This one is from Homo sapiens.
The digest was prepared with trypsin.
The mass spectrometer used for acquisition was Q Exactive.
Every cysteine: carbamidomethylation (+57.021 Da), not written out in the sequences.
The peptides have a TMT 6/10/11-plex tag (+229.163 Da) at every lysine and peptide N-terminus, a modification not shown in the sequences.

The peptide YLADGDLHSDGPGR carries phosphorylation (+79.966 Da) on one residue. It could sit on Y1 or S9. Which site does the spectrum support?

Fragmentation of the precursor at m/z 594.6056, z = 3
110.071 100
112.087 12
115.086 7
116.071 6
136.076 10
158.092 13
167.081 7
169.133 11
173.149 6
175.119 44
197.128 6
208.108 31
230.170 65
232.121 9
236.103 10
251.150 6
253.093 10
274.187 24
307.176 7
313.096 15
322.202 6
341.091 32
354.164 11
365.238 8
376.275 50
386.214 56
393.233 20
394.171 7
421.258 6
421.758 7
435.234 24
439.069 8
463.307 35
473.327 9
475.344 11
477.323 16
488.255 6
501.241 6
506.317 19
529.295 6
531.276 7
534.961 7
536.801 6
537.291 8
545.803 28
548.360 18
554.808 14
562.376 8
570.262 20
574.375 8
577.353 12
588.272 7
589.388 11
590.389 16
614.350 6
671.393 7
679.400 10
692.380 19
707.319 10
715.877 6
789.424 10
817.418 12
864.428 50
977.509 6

Modification at S9 explains b(1) at 393.233, b(4) at 692.380 and b(6) at 864.428; modification at Y1 does not. Assigned site S9: YLADGDLHS(ph)DGPGR.

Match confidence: confident, 99%
Fragment assignments:
- 175.12: y(1)
- 386.21: y(4)
- 501.24: y(5)
- 393.23: b(1)
- 506.32: b(2)
- 577.35: b(3)
- 692.38: b(4)
- 864.43: b(6)
- 977.51: b(7)
- 158.09: y(1)-NH3
- 570.26: y(6)-H3PO4
- 707.32: y(7)-H3PO4
- 354.16: y(7)-H3PO4++
- 365.24: a(1)
- 110.07: imm. H
- 112.09: imm. R-NH3
- 136.08: imm. Y
- 230.17: cleaved tag